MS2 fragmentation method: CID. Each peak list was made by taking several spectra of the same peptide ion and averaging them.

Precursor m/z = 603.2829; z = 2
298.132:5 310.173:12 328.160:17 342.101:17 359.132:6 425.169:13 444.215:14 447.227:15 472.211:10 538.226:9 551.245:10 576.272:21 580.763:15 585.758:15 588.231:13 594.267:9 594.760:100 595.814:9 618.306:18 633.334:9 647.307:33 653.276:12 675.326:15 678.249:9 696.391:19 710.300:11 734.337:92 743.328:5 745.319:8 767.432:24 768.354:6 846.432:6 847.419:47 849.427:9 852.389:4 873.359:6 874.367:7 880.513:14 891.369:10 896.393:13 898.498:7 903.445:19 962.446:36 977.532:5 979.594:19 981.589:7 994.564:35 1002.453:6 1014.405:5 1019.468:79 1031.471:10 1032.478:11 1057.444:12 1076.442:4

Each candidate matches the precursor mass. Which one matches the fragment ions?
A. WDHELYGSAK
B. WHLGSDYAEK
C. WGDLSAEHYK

Answer: C
b and y ions matched to peaks: 1 for A, 1 for B and 10 for C.

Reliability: almost certain, 99%
Annotated peaks:
mz,ion
310.173,y2
359.132,b3
425.169,internal-SAEH
444.215,a4
447.227,y3
472.211,b4
576.272,y4
594.267,p-H2O++
594.760,p-NH3++
647.307,y5
734.337,y6
847.419,y7
962.446,y8
1002.453,y9-NH3
1019.468,y9